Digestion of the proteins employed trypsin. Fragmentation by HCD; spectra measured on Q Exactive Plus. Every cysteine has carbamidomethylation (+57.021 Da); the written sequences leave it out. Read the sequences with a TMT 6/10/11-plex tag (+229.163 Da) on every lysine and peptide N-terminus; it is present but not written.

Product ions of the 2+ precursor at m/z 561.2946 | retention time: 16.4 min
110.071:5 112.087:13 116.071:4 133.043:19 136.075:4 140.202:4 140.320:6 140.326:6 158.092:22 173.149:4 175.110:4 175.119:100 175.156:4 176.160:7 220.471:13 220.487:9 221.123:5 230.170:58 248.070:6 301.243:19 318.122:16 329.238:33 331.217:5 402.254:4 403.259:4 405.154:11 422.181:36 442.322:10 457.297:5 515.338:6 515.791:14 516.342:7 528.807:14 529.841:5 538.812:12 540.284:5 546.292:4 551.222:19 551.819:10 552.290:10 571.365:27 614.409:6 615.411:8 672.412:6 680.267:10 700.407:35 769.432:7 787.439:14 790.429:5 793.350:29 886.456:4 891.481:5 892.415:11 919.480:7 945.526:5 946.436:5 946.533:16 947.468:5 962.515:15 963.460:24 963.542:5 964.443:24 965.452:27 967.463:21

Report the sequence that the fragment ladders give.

Taking the precursor at m/z 561.2946 with its charge of 2+, we get a neutral mass of 1120.575 Da.

Reading the y ions from the C-terminus, with water plus a proton (19.018) as the start:
y1 175.119: +156.101 = R
y3 422.181: +247.062 = a gap consistent with C(+57.02) + S
y4 551.222: +129.041 = E
y5 680.267: +129.045 = E
y6 793.350: +113.083 = L/I
Difference between MH+ and the last y ion: 328.23 = V with the terminal +229.16

b series, reading in from the N-terminus, initial value a proton (1.007):
b1 329.238: +328.231 = V with the terminal +229.16
b2 442.322: +113.084 = L/I
b3 571.365: +129.043 = E
b4 700.407: +129.042 = E
b5 787.439: +87.032 = S
b6 947.468: +160.029 = C(+57.02)
From: last b ion; to: whole peptide (MH+ - H2O); difference: 156.10 = R

The peptide VLEESCR is the match, with a theoretical mass of 1120.575 Da. The ladders do not distinguish L from I.

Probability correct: 99%
Peak identities: y1 +R (175.119), y3 +SC (422.181), y4 +E (551.222), y5 +E (680.267), y6 +L (793.350), b1 +V (329.238), b2 +L (442.322), b3 +E (571.365), b4 +E (700.407), b5 +S (787.439), b6 +C (947.468), y1-NH3 (158.092), y2-NH3 (318.122), y3-NH3 (405.154), b5-H2O (769.432), a1 (301.243), a4 (672.412), a6 (919.480), p-H2O 2+ (552.290), int(SC) (248.070), immonium R-NH3 (112.087), immonium C(cam) (133.043), cleaved tag (230.170)